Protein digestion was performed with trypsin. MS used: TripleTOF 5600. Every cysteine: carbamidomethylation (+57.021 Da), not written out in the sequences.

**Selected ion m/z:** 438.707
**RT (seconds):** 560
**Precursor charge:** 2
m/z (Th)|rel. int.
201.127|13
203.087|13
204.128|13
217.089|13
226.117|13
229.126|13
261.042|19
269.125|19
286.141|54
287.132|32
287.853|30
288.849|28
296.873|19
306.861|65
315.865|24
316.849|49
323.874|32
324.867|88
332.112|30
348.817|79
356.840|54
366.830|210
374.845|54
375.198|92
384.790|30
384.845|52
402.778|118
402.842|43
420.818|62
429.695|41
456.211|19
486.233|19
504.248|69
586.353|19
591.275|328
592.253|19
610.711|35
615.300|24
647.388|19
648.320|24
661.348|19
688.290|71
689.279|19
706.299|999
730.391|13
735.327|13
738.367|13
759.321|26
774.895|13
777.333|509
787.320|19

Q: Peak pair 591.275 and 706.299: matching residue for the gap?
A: They sit 115.024 apart, and that matches aspartate (D) (residue mass 115.027).

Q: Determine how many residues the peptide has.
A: Residues: 8.

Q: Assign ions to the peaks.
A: y3 +AER 375.20, y4 +E 504.25, y5 +S 591.28, y6 +D 706.30, y7 +A 777.33, b3 +VAD 286.14, y2-17 287.13, y4-18 486.23, y6-18 688.29, y6-17 689.28, y7-18 759.32, prec-18^2+ 429.70, int. DSE 332.11

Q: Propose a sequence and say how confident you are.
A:
1) VADSEAER [0.99]

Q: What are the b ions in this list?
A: b3.

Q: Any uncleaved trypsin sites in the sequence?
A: It has none.

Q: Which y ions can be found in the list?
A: y3, y4, y5, y6 and y7.